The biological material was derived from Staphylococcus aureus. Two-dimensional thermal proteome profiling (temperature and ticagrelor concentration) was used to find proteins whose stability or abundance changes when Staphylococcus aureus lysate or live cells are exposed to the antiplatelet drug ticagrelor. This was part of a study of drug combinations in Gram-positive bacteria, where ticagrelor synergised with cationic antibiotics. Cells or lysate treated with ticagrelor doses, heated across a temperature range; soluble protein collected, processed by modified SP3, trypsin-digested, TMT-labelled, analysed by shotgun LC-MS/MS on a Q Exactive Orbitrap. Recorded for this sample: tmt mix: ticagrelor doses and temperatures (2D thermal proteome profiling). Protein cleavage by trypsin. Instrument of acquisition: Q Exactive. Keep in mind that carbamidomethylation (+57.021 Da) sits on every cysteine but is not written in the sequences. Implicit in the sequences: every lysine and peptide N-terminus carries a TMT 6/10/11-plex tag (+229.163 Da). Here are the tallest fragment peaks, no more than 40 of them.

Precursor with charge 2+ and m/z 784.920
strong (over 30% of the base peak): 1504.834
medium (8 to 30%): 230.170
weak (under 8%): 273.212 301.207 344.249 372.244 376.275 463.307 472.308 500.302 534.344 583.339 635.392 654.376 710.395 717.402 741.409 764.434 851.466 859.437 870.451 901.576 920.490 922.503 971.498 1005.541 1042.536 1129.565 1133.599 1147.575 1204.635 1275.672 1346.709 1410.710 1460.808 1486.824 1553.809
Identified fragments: 376.275 y1+ | 463.307 y2+ | 534.344 y3+ | 635.392 y4+ | 764.434 y5+ | 851.466 y6+ | 922.503 y7+ | 301.207 b1+ | 372.244 b2+ | 500.302 b3+ | 1005.541 y8-CH4SO+ | 1133.599 y9-CH4SO+ | 1204.635 y10-CH4SO+ | 583.339 b4-CH4SO+ | 654.376 b5-CH4SO+ | 741.409 b6-CH4SO+ | 870.451 b7-CH4SO+ | 971.498 b8-CH4SO+ | 1042.536 b9-CH4SO+ | 1129.565 b10-CH4SO+ | 273.212 a1+ | 344.249 a2+ | 472.308 a3+ | 230.170 tag ion
Plausible peptides:
* AAQM(ox)ASETASK (prob. 99%)
Monoisotopic mass: 1567.8282 Da
Explained intensity: 43%
Backbone bonds with an ion: 10 of 10
Protein match: Small ribosomal subunit protein uS11 (rpsK, P66356)
Residues: 62-72
Peptide ends: one end was not made by the enzyme
Order not shown by the fragments: none